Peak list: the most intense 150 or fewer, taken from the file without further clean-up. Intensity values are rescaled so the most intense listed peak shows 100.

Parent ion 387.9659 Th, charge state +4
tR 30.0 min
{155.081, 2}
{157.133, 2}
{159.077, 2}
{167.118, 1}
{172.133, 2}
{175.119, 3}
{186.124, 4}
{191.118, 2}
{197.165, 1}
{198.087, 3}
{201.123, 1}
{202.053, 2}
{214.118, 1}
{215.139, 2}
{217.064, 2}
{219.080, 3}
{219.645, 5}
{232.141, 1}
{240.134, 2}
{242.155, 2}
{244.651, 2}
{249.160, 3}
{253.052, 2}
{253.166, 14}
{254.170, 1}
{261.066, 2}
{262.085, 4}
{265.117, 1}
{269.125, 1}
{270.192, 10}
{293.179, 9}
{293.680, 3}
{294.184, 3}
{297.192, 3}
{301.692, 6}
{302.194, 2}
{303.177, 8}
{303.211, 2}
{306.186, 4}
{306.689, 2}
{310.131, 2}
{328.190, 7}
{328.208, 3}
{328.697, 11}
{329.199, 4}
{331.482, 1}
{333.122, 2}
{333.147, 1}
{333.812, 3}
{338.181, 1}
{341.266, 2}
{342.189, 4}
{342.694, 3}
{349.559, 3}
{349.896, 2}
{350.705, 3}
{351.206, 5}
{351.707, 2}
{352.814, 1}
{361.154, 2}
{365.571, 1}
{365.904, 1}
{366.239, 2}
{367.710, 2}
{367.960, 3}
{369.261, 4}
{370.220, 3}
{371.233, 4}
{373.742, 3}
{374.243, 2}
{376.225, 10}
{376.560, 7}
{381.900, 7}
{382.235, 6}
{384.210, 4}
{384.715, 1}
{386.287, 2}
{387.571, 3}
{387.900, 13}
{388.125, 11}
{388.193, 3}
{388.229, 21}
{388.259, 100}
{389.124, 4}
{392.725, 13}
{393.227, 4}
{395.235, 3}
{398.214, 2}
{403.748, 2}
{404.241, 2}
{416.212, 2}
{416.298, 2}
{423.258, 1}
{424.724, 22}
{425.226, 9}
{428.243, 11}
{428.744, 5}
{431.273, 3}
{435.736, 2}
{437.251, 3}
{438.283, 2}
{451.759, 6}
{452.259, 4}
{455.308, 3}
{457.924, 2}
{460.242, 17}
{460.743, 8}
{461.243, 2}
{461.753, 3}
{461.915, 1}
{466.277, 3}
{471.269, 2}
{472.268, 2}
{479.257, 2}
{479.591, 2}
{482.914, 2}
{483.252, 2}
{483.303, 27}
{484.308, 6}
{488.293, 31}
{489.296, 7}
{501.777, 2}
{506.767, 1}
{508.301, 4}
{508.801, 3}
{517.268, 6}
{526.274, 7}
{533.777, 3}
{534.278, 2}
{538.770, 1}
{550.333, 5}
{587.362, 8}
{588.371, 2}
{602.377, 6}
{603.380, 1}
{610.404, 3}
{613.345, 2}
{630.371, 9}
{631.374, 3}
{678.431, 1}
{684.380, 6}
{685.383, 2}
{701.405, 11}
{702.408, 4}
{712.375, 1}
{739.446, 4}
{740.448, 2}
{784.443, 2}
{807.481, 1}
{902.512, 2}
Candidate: LRVNFAM(ox)NVGKARG (prob. 99%)
Modifications: oxidation on M7 | Chemical formula: C66H113N23O18S | Mass error: -0.6 ppm | Explained intensity: 40% | Cleavages seen: 12 of 13 | Source protein: Pyruvate kinase PKM (PKM, P14618) | Residues: 488-501 | Neutral mass: 1547.834 Da | Residues the ladder does not order: R13-G14
Peaks accounted for:
186.12: int. GK
214.12: int. VN
219.08: int. AM(ox)
232.14: y2+
242.16: b4++
244.65: y5++
253.17: b2-NH3+
254.17: b2-NH3+ iso1
262.09: int. M(ox)N
270.19: b2+
303.18: y3+
333.12: int. AM(ox)N
341.27: a3+
351.21: b6++
351.71: b6++ iso1
361.15: int. M(ox)NV
369.26: b3+
370.22: int. RVN
416.21: b7-NH3++
424.72: b7++
425.23: b7++ iso1
428.24: y9-CH4SO++
428.74: y9-CH4SO++ iso1
431.27: y4+
455.31: a4+
460.24: y9++
460.74: y9++ iso1
461.24: y9++ iso2
466.28: b4-NH3+
471.27: y5-NH3+
479.26: y13+++
479.59: y13+++ iso1
483.30: b4+
484.31: b4+ iso1
488.29: y5+
489.30: y5+ iso1
501.78: y10-CH4SO++
533.78: y10++
534.28: y10++ iso1
587.36: y6+
602.38: a5+
603.38: a5+ iso1
613.35: b5-NH3+
630.37: b5+
631.37: b5+ iso1
684.38: b6-NH3+
685.38: b6-NH3+ iso1
701.41: b6+
702.41: b6+ iso1
784.44: y8-CH4SO+

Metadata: The sample was obtained from Homo sapiens. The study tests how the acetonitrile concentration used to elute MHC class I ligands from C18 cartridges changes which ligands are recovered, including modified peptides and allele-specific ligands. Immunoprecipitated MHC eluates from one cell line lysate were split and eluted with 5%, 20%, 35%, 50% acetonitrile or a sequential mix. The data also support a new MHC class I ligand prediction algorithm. W6/32 immunoprecipitation of MHC class I from CHAPS lysates, TFA elution, split onto C18 Sep-Pak with 5/20/35/50% ACN or sequential elution, C18 desalting; nanoLC (EASY-nLC 1200, C18-AQ, 44 min) on Orbitrap Exploris 480 / Q Exactive, DDA. Protease: none. Fragmentation: HCD.